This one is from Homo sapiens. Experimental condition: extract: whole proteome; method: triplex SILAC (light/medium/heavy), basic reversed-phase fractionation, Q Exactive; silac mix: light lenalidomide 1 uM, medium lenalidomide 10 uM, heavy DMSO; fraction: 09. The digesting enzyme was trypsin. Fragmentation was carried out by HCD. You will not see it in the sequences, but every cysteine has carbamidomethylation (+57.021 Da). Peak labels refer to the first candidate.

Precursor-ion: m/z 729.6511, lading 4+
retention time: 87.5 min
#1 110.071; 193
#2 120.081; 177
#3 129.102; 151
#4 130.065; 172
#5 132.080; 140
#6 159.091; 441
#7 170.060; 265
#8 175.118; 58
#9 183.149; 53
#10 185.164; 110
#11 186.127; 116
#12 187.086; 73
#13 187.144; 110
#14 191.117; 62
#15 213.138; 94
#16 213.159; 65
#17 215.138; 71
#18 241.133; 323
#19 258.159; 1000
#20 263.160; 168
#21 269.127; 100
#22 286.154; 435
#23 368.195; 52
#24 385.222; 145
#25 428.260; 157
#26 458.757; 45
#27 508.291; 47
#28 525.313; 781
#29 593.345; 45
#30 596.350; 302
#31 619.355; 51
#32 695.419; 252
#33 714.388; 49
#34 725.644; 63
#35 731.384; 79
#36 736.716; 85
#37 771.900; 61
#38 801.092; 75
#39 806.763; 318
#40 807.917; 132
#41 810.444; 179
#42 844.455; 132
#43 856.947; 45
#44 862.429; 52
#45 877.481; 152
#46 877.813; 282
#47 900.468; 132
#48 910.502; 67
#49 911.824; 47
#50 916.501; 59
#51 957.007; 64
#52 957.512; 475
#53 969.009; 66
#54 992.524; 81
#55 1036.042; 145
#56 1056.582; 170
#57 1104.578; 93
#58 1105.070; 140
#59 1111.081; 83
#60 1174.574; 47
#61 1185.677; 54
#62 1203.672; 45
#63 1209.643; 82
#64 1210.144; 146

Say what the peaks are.
110.07 Imm-H; 120.08 Imm-F; 159.09 Imm-W; 175.12 y1; 185.16 VL-CO internal; 213.16 VL internal; 258.16 a2; 263.16 y5²⁺; 286.15 b2; 385.22 b3; 428.26 y4; 508.29 y5-NH3; 525.31 y5; 593.35 b11-H2O²⁺; 596.35 y6; 619.36 PLHSAL internal; 695.42 y7; 714.39 y13²⁺; 736.72 y21³⁺; 771.90 y14²⁺; 806.76 y23³⁺; 810.44 y8; 844.46 y24³⁺; 856.95 y16²⁺; 877.48 y25³⁺; 877.81 y25³⁺ M+1; 900.47 y17²⁺; 910.50 y26³⁺; 957.01 y18²⁺; 957.51 y9; 992.52 y19²⁺; 1036.04 y20²⁺; 1056.58 y10; 1104.58 y21²⁺; 1105.07 y21²⁺ M+1; 1111.08 b20²⁺; 1185.68 b11-H2O; 1209.64 y23²⁺; 1210.14 y23²⁺ M+1

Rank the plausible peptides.
WVVLPLHSALSVADQDKVFDVAPPGVR (confident)